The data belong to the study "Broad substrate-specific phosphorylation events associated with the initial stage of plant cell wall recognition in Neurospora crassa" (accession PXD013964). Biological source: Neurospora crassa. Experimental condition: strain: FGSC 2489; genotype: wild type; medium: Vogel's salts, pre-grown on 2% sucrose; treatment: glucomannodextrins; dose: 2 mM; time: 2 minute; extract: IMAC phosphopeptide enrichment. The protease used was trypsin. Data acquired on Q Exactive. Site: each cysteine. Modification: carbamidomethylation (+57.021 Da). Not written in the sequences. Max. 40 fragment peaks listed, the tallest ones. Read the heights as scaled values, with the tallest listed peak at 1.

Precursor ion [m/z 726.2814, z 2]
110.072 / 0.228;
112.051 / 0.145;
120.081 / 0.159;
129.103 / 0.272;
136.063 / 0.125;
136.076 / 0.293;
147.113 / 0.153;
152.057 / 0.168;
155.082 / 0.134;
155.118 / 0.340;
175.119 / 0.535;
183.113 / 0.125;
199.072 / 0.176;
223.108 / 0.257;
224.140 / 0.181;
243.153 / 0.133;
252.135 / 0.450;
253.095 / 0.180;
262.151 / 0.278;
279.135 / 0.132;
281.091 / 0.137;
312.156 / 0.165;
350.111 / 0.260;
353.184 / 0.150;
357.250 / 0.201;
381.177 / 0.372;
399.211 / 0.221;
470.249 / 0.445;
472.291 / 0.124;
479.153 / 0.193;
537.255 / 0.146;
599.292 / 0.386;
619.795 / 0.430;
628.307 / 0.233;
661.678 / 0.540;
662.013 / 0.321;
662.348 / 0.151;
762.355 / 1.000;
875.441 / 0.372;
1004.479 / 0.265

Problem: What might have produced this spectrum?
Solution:
#1 S[+79.9663]LS[+79.9663]EIYEAHSR, 99%

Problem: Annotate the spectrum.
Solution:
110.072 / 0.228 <imm(H)>;
112.051 / 0.145 <none>;
120.081 / 0.159 <none>;
129.103 / 0.272 <none>;
136.063 / 0.125 <none>;
136.076 / 0.293 <imm(Y)>;
147.113 / 0.153 <none>;
152.057 / 0.168 <none>;
155.082 / 0.134 <none>;
155.118 / 0.340 <none>;
175.119 / 0.535 <y(1)>;
183.113 / 0.125 <b(2)-98>;
199.072 / 0.176 <none>;
223.108 / 0.257 <none>;
224.140 / 0.181 <none>;
243.153 / 0.133 <none>;
252.135 / 0.450 <none>;
253.095 / 0.180 <a(2)>;
262.151 / 0.278 <y(2)>;
279.135 / 0.132 <none>;
281.091 / 0.137 <b(2)>;
312.156 / 0.165 <none>;
350.111 / 0.260 <b(3)-98>;
353.184 / 0.150 <none>;
357.250 / 0.201 <none>;
381.177 / 0.372 <none>;
399.211 / 0.221 <y(3)>;
470.249 / 0.445 <y(4)>;
472.291 / 0.124 <none>;
479.153 / 0.193 <b(4)-98>;
537.255 / 0.146 <y(9)-98^2+>;
599.292 / 0.386 <y(5)>;
619.795 / 0.430 <none>;
628.307 / 0.233 <none>;
661.678 / 0.540 <none>;
662.013 / 0.321 <none>;
662.348 / 0.151 <none>;
762.355 / 1.000 <y(6)>;
875.441 / 0.372 <y(7)>;
1004.479 / 0.265 <y(8)>

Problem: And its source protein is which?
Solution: Peroxisomal membrane protein PEX14 (pex33, Q7RY61), residues 296 to 306.

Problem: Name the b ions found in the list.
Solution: b2.

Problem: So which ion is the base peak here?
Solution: m/z 762.355 is y(6): the last 6 residues (YEAHSR), charge 1+.